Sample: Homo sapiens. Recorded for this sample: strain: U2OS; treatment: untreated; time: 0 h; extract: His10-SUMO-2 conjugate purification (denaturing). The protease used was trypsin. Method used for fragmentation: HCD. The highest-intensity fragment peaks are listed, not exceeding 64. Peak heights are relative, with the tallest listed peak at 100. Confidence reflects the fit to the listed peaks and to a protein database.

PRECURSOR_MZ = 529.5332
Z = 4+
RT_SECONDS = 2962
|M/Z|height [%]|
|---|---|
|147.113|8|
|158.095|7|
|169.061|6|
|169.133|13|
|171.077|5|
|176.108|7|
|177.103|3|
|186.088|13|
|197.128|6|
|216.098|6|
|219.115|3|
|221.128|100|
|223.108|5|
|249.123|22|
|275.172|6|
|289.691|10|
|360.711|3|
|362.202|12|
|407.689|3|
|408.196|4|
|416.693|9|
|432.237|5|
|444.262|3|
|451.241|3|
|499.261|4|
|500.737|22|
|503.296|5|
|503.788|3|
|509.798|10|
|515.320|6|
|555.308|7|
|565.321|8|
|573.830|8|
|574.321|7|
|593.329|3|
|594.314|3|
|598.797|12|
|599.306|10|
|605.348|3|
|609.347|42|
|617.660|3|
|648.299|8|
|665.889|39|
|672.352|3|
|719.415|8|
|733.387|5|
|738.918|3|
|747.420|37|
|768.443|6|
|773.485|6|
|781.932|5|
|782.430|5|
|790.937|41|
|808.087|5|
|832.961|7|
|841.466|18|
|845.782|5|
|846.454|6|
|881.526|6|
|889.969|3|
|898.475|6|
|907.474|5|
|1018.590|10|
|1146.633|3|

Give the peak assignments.
147.113	y1
275.172	y3
362.202	y4
499.261	y5
768.443	y7
881.526	y8
1018.590	y9
509.798	y9^2
1146.633	y10
573.830	y10^2
609.347	y11^2
665.889	y12^2
444.262	y12^3
747.420	y13^2
790.937	y14^2
841.466	y15^2
898.475	y16^2
249.123	b2
565.321	y10-NH3^2
781.932	y14-H2O^2
782.430	y14-NH3^2
889.969	y16-NH3^2
221.128	a2
186.088	internal-AN
216.098	internal-NT
219.115	internal-FA

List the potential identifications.
TFANTSYLAQHLRIHSGAK (prob. 0.99)